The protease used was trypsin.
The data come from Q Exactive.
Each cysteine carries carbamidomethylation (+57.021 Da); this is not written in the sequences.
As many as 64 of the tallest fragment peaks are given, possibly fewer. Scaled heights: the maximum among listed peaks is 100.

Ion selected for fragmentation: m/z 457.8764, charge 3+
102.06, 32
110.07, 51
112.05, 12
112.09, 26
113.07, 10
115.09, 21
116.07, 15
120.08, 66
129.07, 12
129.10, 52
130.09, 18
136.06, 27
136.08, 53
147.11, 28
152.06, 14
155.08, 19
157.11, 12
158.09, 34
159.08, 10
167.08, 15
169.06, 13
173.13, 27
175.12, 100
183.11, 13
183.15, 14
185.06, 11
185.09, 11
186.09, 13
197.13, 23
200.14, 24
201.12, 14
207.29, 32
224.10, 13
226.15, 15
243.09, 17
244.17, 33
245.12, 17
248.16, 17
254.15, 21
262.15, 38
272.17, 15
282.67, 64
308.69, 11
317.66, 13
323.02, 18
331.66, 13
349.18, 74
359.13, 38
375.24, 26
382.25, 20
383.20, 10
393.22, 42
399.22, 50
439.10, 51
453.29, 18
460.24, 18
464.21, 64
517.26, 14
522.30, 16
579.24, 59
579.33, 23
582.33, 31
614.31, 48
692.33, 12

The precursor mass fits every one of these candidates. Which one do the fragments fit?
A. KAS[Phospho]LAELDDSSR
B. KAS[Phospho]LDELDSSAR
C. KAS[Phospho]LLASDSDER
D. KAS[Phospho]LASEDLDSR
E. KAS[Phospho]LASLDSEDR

A
Tally of matched b and y ions: 7 for A, 2 for B, 2 for C, 3 for D and 2 for E.

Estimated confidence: 99%
Ions assigned:
102.06 Imm-E
112.09 Imm-R-NH3
157.11 y1-H2O
158.09 y1-NH3
175.12 y1
183.11 b2-NH3
200.14 b2
245.12 y2-NH3
262.15 y2
349.18 y3
382.25 b4-H3PO4
453.29 b5-H3PO4
464.21 y4
579.24 y5
582.33 b6-H3PO4
692.33 y6